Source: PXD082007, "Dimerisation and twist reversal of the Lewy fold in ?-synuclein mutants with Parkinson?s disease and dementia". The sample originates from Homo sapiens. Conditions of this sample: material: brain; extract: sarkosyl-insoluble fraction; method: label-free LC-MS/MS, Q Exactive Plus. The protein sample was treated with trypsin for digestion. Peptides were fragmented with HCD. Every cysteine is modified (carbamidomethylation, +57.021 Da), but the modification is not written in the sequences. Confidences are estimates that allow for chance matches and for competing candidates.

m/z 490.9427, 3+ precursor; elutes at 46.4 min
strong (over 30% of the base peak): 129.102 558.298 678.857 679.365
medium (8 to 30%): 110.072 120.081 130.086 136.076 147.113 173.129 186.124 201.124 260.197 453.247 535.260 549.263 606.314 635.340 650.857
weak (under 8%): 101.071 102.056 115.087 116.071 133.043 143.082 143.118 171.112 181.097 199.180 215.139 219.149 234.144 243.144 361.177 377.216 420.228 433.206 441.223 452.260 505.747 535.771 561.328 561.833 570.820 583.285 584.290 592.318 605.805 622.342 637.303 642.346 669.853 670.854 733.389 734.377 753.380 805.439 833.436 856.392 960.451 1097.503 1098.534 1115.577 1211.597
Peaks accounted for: 102.056 Imm-E; 129.102 y1-H2O+; 130.086 y1-NH3+; 133.043 Imm-C(cam); 143.118 a2+; 147.113 y1+; 171.112 b2+; 186.124 internal GK; 243.144 internal GGK; 260.197 y2+; 420.228 y3+; 452.260 y7++; 453.247 y12+++; 549.263 y4+; 558.298 y9++; 606.314 b11++; 622.342 y10++; 642.346 y11-NH3++; 650.857 y11++; 670.854 y12-NH3++; 679.365 y12++; 1115.577 y9+
Call: IGGKPDRVVECIK
ID confidence: 99%
Precursor mass error: +2.6 ppm; Intensity explained: 57%; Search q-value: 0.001; Species: Homo sapiens; Specificity: one end was not made by the enzyme